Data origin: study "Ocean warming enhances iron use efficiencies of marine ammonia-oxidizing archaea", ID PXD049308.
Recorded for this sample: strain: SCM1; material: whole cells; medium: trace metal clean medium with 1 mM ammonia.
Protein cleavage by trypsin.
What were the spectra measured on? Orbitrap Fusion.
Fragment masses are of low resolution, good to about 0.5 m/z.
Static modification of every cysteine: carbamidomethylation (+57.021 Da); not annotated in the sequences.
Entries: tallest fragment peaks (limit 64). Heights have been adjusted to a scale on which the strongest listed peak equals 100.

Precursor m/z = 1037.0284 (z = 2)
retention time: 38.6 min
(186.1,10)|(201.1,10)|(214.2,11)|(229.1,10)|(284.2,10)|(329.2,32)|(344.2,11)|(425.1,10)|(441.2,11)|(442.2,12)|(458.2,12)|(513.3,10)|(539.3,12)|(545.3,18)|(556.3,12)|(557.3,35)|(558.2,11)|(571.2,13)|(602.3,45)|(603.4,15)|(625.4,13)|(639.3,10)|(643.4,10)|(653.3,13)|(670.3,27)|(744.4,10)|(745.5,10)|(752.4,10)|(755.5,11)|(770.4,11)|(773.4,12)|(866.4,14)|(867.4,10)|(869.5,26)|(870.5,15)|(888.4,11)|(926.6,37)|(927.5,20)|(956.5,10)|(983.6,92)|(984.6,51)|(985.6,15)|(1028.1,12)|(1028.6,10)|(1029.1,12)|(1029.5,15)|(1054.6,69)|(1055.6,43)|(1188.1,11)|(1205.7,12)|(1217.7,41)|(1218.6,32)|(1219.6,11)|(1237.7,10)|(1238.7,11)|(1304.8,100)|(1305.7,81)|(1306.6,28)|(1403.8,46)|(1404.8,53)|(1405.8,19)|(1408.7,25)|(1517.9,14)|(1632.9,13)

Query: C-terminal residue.
That is arginine (R).

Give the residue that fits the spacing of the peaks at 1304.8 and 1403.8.
The two peaks differ by 99.0; this matches valine (V), residue mass 99.1.

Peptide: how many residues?
Peptide length = 20 residues.

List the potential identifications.
VNDLDIVSYAGGPGLGPCLR
Confidence: confident

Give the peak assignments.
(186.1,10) a2|(201.1,10) unassigned|(214.2,11) b2|(229.1,10) unassigned|(284.2,10) unassigned|(329.2,32) b3|(344.2,11) unassigned|(425.1,10) unassigned|(441.2,11) unassigned|(442.2,12) b4|(458.2,12) unassigned|(513.3,10) unassigned|(539.3,12) b5-H2O|(545.3,18) y4|(556.3,12) unassigned|(557.3,35) b5|(558.2,11) b5 M+1|(571.2,13) unassigned|(602.3,45) y5|(603.4,15) y5 M+1|(625.4,13) unassigned|(639.3,10) unassigned|(643.4,10) unassigned|(653.3,13) b6-NH3|(670.3,27) b6|(744.4,10) unassigned|(745.5,10) unassigned|(752.4,10) b7-NH3|(755.5,11) y7-NH3|(770.4,11) unassigned|(773.4,12) unassigned|(866.4,14) unassigned|(867.4,10) unassigned|(869.5,26) y8|(870.5,15) y8 M+1|(888.4,11) unassigned|(926.6,37) y9|(927.5,20) y9 M+1|(956.5,10) unassigned|(983.6,92) y10|(984.6,51) y10 M+1|(985.6,15) unassigned|(1028.1,12) precursor-H2O²⁺|(1028.6,10) unassigned|(1029.1,12) unassigned|(1029.5,15) unassigned|(1054.6,69) y11|(1055.6,43) y11 M+1|(1188.1,11) unassigned|(1205.7,12) unassigned|(1217.7,41) y12|(1218.6,32) y12 M+1|(1219.6,11) unassigned|(1237.7,10) unassigned|(1238.7,11) unassigned|(1304.8,100) y13|(1305.7,81) y13 M+1|(1306.6,28) unassigned|(1403.8,46) y14|(1404.8,53) unassigned|(1405.8,19) unassigned|(1408.7,25) unassigned|(1517.9,14) unassigned|(1632.9,13) unassigned

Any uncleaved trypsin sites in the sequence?
None present.

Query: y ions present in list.
y4, y5, y8, y9, y10, y11, y12, y13 and y14.